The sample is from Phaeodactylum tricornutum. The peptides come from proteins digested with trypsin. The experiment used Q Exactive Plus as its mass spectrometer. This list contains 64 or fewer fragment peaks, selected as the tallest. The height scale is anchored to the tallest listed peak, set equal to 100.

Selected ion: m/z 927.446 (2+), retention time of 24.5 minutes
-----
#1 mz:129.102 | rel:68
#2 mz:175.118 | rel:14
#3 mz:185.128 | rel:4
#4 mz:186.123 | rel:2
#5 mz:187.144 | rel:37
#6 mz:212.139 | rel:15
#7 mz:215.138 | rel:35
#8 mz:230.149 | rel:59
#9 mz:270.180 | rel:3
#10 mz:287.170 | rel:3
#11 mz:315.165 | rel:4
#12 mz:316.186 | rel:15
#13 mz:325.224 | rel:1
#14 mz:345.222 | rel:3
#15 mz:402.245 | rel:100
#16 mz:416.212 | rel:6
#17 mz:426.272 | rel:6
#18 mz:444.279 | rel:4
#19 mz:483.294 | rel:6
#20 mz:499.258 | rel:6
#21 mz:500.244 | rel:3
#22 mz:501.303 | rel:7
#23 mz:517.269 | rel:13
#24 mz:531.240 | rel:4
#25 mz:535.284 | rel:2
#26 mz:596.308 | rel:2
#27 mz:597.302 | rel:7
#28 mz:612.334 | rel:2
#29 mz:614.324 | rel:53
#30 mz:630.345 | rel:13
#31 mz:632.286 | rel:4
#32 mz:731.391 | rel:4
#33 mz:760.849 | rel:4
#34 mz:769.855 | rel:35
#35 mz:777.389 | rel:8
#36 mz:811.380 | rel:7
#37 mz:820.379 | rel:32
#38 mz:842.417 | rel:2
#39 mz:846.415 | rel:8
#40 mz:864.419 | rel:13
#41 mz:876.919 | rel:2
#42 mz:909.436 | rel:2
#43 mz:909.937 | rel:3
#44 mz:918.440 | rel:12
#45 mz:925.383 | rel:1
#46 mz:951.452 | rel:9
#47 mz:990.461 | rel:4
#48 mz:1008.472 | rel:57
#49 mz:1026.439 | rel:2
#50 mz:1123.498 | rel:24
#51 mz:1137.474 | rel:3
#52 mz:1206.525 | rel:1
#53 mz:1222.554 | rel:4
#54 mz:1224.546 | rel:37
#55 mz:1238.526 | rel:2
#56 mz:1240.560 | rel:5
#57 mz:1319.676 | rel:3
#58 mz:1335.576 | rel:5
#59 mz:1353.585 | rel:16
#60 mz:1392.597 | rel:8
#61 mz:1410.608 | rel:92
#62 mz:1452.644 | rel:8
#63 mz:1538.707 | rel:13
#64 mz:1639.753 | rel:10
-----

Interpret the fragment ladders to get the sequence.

Precursor m/z 927.446 at 2+ works out to 1852.877 Da neutral mass.

The y series is read from the C-terminus and starts from water plus a proton (19.018):
y1 175.118: +156.100 = R
y3 345.222: +170.104 = a gap consistent with A + V, or G + L/I
y4 402.245: +57.023 = G
y5 517.269: +115.024 = tentatively D
y6 614.324: +97.055 = P
y7 777.389: +163.065 = Y
y8 864.419: +87.030 = S
y9 951.452: +87.033 = S
y10 1008.472: +57.020 = G
y11 1123.498: +115.026 = D
y12 1224.546: +101.048 = T
y13 1353.585: +129.039 = E
y14 1410.608: +57.023 = G
y15 1538.707: +128.099 = K
y16 1639.753: +101.046 = T
Beyond the last y ion, up to the whole peptide (MH+): 214.13 = a gap consistent with L/I + T

Start at 1.007 (a proton) and follow the b series from the N-terminus:
b2 215.138: +214.131 = a gap consistent with L/I + T
b3 316.186: +101.048 = T
b4 444.279: +128.093 = K
b5 501.303: +57.024 = G
b6 630.345: +129.042 = E
b7 731.391: +101.046 = T
b8 846.415: +115.024 = D
b ion 1240.560: +394.145 = a gap (residues unknown)
b ion 1452.644: +212.084 = a gap consistent with D + P

These singly charged ions give only part of the sequence: (214.131 Da)TKGETDGSSYP(115.024 Da)G(170.104 Da)R.

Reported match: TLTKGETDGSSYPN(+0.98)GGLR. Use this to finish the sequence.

214.131 = TL (calculated 214.132)
115.024 = N(+0.98) (calculated 115.027)
170.104 = GL (calculated 170.106)
The whole peptide comes to 1852.880 Da, against 1852.877 measured.

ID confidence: high, 99%
Fragment assignments: 175.12 (y1); 186.12 (int(KG)); 187.14 (a2); 212.14 (int(TK-H2O)); 215.14 (b2); 230.15 (int(TK)); 287.17 (int(TKG)); 315.17 (int(KGE)); 316.19 (b3); 345.22 (y3); 402.25 (y4); 416.21 (int(TKGE)); 426.27 (b4-H2O); 444.28 (b4); 483.29 (b5-H2O); 500.24 (y5-NH3); 501.30 (b5); 517.27 (y5); 597.30 (y6-NH3); 612.33 (b6-H2O); 614.32 (y6); 630.35 (b6); 731.39 (b7); 760.85 (y15-H2O^2+); 769.86 (y15^2+); 777.39 (y7); 811.38 (y16-H2O^2+); 820.38 (y16^2+); 846.42 (b8); 864.42 (y8); 876.92 (y17^2+); 918.44 (p-H2O^2+); 951.45 (y9); 1008.47 (y10); 1123.50 (y11); 1206.53 (y12-H2O); 1222.55 (b12-H2O); 1224.55 (y12); 1240.56 (b12); 1335.58 (y13-H2O); 1353.59 (y13); 1392.60 (y14-H2O); 1410.61 (y14); 1452.64 (b14); 1538.71 (y15); 1639.75 (y16)